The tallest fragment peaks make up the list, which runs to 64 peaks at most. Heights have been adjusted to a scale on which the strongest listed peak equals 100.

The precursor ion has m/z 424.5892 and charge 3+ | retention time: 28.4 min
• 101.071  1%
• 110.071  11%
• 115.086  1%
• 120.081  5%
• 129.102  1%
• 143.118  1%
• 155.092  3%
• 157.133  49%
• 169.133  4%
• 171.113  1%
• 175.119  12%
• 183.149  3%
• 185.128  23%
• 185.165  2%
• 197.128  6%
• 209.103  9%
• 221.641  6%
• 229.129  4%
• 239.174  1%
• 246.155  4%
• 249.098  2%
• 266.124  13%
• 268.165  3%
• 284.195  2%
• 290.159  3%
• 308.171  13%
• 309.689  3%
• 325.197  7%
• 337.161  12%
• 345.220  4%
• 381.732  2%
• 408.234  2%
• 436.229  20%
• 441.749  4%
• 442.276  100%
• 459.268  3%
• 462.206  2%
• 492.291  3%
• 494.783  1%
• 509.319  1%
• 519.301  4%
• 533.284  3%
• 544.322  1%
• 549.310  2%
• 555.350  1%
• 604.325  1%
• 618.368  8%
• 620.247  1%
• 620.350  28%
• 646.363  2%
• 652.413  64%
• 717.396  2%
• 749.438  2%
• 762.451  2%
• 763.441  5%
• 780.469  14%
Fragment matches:
mz,ion
175.119,y1
246.155,y2
345.220,y3
442.276,y4
221.641,y4++
652.413,y6
780.469,y7
459.268,y8++
494.783,y9++
544.322,y10++
185.128,b2
284.195,b3
492.291,b5
620.350,b6
717.396,b7
229.129,y2-NH3
763.441,y7-NH3
157.133,a2
143.118,internal-VA-CO
169.133,internal-PV-CO
171.113,internal-VA
197.128,internal-PV
209.103,internal-AH
266.124,internal-HQ
268.165,internal-PVA
308.171,internal-VAH
337.161,internal-AHQ
436.229,internal-VAHQ
101.071,imm. Q
110.071,imm. H
Best candidate: ALVAHQPIPVAR [99%]
Mods: none
Calculated monoisotopic mass: 1270.7510 Da
Error: -4.1 ppm
Backbone bonds with an ion: 10 of 11
Protein: Ribosome maturation protein SDO1 (SMACR_01910, A0A8S8ZYL1)
Protein's organism: Sordaria macrospora
Order taken from the database: A1-L2

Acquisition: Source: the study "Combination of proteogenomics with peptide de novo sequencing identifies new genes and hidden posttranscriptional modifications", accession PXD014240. The material is from Sordaria macrospora. Sample conditions: strain: R19027 (wild type); genotype: wild type; genome: PRJNA391581; material: mycelium; time: 7 days; medium: BMM liquid medium; method: trypsin digestion, pH 8. Proteins were digested with trypsin.